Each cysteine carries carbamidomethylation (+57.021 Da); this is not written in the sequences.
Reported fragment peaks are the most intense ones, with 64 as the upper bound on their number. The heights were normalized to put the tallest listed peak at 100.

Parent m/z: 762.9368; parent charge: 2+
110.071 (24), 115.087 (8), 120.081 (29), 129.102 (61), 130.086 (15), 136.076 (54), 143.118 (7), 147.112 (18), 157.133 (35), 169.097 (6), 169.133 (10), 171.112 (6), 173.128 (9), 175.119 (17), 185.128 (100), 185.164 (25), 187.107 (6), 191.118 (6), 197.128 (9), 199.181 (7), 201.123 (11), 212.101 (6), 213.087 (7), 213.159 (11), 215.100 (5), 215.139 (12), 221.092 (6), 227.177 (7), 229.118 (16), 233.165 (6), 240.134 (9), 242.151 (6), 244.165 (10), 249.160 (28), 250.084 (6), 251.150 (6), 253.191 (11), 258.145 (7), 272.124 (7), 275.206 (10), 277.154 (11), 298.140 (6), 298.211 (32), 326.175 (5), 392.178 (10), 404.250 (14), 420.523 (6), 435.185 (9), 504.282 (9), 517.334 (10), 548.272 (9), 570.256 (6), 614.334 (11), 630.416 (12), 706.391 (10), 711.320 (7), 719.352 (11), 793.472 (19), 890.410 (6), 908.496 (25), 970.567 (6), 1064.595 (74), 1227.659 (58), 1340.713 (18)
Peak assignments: [(129.102, "y1-18"), (130.086, "y1-17"), (136.076, "imm. Y"), (147.112, "y1"), (157.133, "a2"), (185.128, "b2"), (187.107, "int(VD-28)"), (199.181, "int(LI-28)"), (215.100, "int(VD)"), (221.092, "int(YG)"), (227.177, "int(LI)"), (240.134, "int(EK-18)"), (249.160, "int(LY-28)"), (258.145, "int(EK)"), (272.124, "int(GVD)"), (275.206, "y2"), (277.154, "int(LY)"), (298.211, "b3"), (392.178, "int(DYL)"), (404.250, "y3"), (435.185, "int(YGVD)"), (517.334, "y4"), (614.334, "y10^2+"), (630.416, "y5"), (706.391, "y12^2+"), (793.472, "y6"), (908.496, "y7"), (1064.595, "y9"), (1227.659, "y10")]
ID: IALYGVDYLIEKK - 0.99
PTMs: none
Formula: C73H117N15O20
Monoisotopic mass: 1523.8599 Da
Error: -0.6 ppm
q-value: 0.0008
Residues whose order the peaks leave open: G5-V6

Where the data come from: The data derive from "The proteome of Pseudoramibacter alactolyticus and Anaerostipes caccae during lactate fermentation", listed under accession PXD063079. Organisms in this study: Anaerostipes caccae and Pseudoramibacter alactolyticus. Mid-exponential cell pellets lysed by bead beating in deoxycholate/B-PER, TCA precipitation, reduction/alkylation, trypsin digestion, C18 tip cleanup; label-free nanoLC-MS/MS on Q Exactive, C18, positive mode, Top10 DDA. The sample: material: cells; time: mid-exponential phase. Proteolysis was carried out with trypsin. Peptides were fragmented with HCD and the spectra were recorded on Q Exactive.